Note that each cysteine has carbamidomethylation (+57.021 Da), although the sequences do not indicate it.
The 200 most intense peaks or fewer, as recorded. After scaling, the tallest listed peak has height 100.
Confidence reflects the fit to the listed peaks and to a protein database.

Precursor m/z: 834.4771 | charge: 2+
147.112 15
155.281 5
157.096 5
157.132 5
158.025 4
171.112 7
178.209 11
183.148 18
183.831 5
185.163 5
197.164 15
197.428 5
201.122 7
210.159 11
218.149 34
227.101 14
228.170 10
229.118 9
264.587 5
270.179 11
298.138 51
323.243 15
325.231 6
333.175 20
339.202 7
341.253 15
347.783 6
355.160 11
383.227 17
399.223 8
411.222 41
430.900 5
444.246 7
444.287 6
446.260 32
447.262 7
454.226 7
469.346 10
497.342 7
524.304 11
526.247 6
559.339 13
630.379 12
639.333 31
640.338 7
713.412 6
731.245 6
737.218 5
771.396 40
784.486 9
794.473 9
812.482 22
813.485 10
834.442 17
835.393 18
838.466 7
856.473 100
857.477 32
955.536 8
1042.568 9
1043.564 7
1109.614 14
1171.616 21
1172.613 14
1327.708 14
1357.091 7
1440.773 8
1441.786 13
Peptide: KVIGVESVPEAILDAK [0.99]
Molecular formula: C75H130N18O24; Intensity explained: 74%; Cleavages seen: 12 of 15; From protein: RNA methyltransferase, TrmA family (Fjoh_2500, A5FGZ1); Position in protein: 347-362
Labelled peaks: 856.473 is y8, 298.138 is int(PEA), 411.222 is int(PEAI), 218.149 is y2, 857.477 is y8 M+1, 446.260 is y4, 639.333 is int(PEAILD), 812.482 is b8, 1171.616 is y11, 333.175 is y3, 323.243 is b3-H2O, 341.253 is b3, 147.112 is y1, 1327.708 is y13, 1109.614 is b11, 227.101 is int(PE), 1172.613 is y11 M+1, 559.339 is y5, 1441.786 is y14 M+1, 630.379 is y6, 210.159 is b2-H2O, 524.304 is int(PEAIL), 270.179 is int(VIG), 469.346 is a5, 228.170 is b2, 813.485 is b8 M+1, 784.486 is a8, 1042.568 is y10, 229.118 is int(VE), 794.473 is b8-H2O, 399.223 is int(IGVE), 1440.773 is y14, 955.536 is y9, 447.262 is y4 M+1, 497.342 is b5, 640.338 is int(PEAILD) M+1, 171.112 is int(IG), 1043.564 is y10 M+1, 838.466 is y8-H2O, 201.122 is y2-NH3, 713.412 is b7, 157.096 is int(GV)

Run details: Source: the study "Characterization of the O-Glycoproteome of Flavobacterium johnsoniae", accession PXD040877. Material from Flavobacterium johnsoniae UW101 was analysed. Sample conditions: strain: UW101; material: soluble fraction; extract: SDS-PAGE gel bands, trypsin digest. Protein cleavage by trypsin. For these measurements the instrument was Orbitrap Fusion Lumos.